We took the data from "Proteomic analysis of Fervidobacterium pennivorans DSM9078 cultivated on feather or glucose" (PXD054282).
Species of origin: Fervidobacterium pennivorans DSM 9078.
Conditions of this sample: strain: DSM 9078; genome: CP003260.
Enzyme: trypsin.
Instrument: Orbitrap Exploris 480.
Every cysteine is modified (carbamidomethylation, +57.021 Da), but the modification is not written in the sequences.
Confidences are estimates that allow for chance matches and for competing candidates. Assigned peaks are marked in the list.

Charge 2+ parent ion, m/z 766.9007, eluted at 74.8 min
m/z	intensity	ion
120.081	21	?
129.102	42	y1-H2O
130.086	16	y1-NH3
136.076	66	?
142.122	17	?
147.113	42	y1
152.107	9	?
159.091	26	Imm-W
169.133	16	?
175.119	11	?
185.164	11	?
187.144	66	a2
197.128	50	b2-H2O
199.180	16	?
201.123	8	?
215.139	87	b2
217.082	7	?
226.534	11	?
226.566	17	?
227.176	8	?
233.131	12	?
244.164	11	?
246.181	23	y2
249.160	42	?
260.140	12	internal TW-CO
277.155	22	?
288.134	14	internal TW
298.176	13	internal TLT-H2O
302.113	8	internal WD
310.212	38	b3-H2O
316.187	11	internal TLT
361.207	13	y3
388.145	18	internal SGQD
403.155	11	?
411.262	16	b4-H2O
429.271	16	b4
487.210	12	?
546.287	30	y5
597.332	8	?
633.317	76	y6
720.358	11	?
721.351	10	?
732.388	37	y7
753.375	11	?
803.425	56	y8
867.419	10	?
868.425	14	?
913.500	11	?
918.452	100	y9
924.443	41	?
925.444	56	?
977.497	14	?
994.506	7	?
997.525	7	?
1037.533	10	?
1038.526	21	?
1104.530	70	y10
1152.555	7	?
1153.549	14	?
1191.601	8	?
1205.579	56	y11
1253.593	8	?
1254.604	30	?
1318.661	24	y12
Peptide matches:
1. LTLTWDAVSGQDVK (confidence 0.99)
Modified residues: none
Chemical formula: C68H109N17O23
Calculated monoisotopic mass: 1531.7882 Da
Error: -0.9 ppm
Share of listed intensity explained: 60%
Backbone bonds with an ion: 11 of 13
Source protein: GLUG motif-containing protein (Ferpe_1998, H9UEV3)
Protein positions: 375-388
Species: Fervidobacterium pennivorans
Stretches of unproven order: L1-T2, G10-Q11
Further peaks fit a co-eluting peptide: LYTDIGFSEELSR, 2+, precursor 765.37. Ions: 175.119 = y1 | 277.155 = b2 | 867.419 = y7 | 924.443 = y8 | 1152.555 = y10 | 1253.593 = y11